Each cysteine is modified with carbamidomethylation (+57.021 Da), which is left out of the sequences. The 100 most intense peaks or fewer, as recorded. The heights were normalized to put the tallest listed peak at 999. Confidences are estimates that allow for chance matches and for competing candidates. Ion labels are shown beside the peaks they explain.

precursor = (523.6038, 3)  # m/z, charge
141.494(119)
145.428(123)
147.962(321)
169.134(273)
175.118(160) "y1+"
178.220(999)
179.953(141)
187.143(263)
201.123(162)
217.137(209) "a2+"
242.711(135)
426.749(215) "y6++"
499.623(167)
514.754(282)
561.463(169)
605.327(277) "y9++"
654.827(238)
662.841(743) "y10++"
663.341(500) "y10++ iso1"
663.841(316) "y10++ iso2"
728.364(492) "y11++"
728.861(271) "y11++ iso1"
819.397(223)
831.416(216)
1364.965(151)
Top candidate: LMDIEDAK[GG]AHRR 90%
Modifications: a diglycine remnant of ubiquitin on K8 | Molecular formula: C64H109N23O21S | Calculated mass: 1567.7889 Da | Error: +0.4 ppm | Explained intensity: 44% | Bond coverage: 5 of 11 | From protein: Sodium/hydrogen exchanger 8 (SLC9A8, Q9Y2E8) | Residues: 473-484 | Organism: Homo sapiens

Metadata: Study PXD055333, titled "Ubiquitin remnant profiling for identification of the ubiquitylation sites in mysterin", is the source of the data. The material is from Homo sapiens. Proteins were subjected to digestion with trypsin. The mass spectrometer used was Orbitrap Fusion Lumos, with HCD as the fragmentation method.